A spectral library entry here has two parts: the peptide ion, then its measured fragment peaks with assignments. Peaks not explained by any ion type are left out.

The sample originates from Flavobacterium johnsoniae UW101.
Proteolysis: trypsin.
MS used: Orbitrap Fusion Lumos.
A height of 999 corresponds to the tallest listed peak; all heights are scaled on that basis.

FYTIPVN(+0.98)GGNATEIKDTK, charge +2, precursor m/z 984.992
169.132	224	PV-28 internal
187.143	94	TI-28 internal
197.127	87	PV internal
215.137	28	TI internal
247.106	99	YT-18 internal
248.159	135	y2
265.117	82	YT internal
283.142	713	a2
311.138	689	b2
312.154	88	PVN(+0.98) internal
344.117	27	N(+0.98)GGN internal
363.185	128	y3
394.174	999	b3-18
412.184	587	b3
473.269	50	y4-18
491.280	154	y4
507.258	35	b4-18
540.237	51	PVN(+0.98)GGN internal
604.364	135	y5
713.857	32	y14-18(2+)
722.863	71	y14(2+)
733.404	49	y6
834.451	107	y7
905.487	62	y8
1019.529	33	y9
1076.553	39	y10
1115.559	37	y11-18
1116.548	28	y11-17
1133.573	238	y11
1230.578	34	y12-18
1231.583	38	y12-17
1248.599	212	y12
1347.669	48	y13
1426.706	124	y14-18
1444.717	712	y14
ID confidence: 0.99

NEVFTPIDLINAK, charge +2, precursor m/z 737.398
216.097	530	a2
226.080	181	b2-18
229.117	156	EV internal
244.092	999	b2
247.143	175	VF internal
326.171	383	PID internal
332.191	294	y3
343.160	700	b3
439.254	436	PIDL internal
445.275	179	y4
558.359	224	y5
673.382	227	y6
883.520	690	y8
984.567	316	y9
1131.635	307	y10
ID confidence: 0.99

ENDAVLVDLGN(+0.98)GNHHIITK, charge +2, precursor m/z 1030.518
185.164	88	VL-28 internal
213.159	100	VL internal
226.081	229	b2-18
230.076	108	ND internal
244.092	85	b2
248.159	192	y2
286.138	172	DAV internal
301.113	290	NDA internal
328.185	99	LVD internal
341.108	999	b3-18
359.118	497	b3
361.243	181	y3
400.181	179	NDAV internal
412.144	678	b4-18
413.128	186	b4-17
430.155	588	b4
446.187	141	GNHH internal
474.327	119	y4
501.228	192	a5
511.212	249	b5-18
512.198	157	b5-17
529.223	325	b5
611.385	313	y5
625.281	114	b6-17
642.306	149	b6
748.443	134	y6
919.505	462	y8
1034.532	212	y9
1091.553	462	y10
1204.636	366	y11
1301.653	102	y12-18
1302.644	158	y12-17
1319.661	499	y12
1418.729	346	y13
1513.802	85	y14-18
1514.800	99	y14-17
1531.813	272	y14
1532.815	297	y14 M+1
ID confidence: 0.99